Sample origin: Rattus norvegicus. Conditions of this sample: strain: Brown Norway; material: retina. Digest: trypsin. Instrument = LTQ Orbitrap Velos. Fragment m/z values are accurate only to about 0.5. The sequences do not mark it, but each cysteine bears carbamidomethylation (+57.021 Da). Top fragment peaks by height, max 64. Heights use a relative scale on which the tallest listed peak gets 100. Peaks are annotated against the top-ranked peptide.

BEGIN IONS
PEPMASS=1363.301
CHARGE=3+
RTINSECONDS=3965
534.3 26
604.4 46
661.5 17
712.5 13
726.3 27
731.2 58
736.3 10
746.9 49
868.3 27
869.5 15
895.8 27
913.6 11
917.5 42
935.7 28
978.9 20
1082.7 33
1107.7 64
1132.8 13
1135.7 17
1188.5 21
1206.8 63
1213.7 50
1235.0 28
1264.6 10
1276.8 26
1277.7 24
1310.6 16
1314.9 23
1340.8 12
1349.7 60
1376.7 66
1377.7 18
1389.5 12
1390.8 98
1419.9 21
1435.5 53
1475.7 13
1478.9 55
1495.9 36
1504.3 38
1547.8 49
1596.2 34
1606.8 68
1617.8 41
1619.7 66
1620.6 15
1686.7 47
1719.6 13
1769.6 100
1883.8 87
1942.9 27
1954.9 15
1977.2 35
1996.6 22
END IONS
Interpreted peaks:
mz,ion
935.7,y(8)
1082.7,y(9) +F
1213.7,y(10) +M
1376.7,y(11) +Y
1475.7,y(12) +V
1606.8,y(13) +M
1769.6,y(14) +Y
1883.8,y(15) +N
1235.0,y(20) 2+
1349.7,y(22) 2+ +ND
1547.8,y(26) 2+
1107.7,b(10)
1206.8,b(11) +V
1390.8,b(13) +AI
1619.7,b(15) +ND
1977.2,b(18) +PFI
1942.9,b(33) 2+
1314.9,b(34) 3+ +G
1340.8,y(22)-H2O 2+
1377.7,y(11) 13C
1620.6,b(15) 13C
Proposed sequence: AAFSCDKVDIVAINDPFIDLNYMVYMFQYDSTHGK, 99%
Mods: only the fixed ones; Chemical formula: C185H271N43O56S3; Cleavages seen: 16 of 34; Measured neutral mass: 4086.881 Da; Residues the ladder does not order: A1-D9, A12-I13, N14-D15, P16-I18, D19-L20, Q28-H33